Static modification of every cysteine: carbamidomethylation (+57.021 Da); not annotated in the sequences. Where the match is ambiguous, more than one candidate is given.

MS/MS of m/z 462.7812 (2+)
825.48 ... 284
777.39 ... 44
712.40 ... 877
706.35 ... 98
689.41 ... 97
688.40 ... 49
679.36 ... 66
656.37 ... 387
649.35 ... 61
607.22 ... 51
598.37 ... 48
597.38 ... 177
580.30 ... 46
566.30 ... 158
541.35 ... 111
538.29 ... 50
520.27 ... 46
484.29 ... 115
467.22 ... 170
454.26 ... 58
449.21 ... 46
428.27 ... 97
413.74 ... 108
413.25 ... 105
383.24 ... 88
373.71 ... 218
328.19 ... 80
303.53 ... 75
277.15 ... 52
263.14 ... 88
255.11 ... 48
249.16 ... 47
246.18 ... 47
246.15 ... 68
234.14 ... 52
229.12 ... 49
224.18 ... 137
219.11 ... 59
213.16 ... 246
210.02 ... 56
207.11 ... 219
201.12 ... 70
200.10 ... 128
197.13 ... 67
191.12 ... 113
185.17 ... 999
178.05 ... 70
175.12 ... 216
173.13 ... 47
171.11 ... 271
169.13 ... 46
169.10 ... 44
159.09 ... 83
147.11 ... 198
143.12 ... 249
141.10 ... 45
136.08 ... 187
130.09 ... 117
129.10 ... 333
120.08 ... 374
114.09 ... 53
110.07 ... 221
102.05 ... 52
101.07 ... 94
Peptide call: VLDLTHVK
Match confidence: very high, 99%
Calculated monoisotopic mass: 923.5440 Da | Error: +4.1 ppm | Matched intensity: 48% | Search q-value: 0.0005 | Precursor neutral mass: 923.548 Da
Ions assigned: 110.07 = imm H; 129.10 = y1-18; 130.09 = y1-17; 147.11 = y1; 185.17 = a2; 201.12 = int. LD-28; 213.16 = b2; 229.12 = int. LD; 246.18 = y2; 328.19 = b3; 383.24 = y3; 413.25 = y7^2; 413.74 = y7^2 isotope; 454.26 = precursor-17^2; 467.22 = int. DLTH; 484.29 = y4; 597.38 = y5; 712.40 = y6; 825.48 = y7

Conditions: Sampled organism(s): Cohnella sp. Conditions of this sample: strain: 56 VKM B-36720; genome: JAZDQE000000000; material: culture supernatant (secretome); extract: in-gel tryptic digest. The digest was prepared with trypsin. Tandem mass spectra were obtained on Q Exactive HF by means of HCD fragmentation.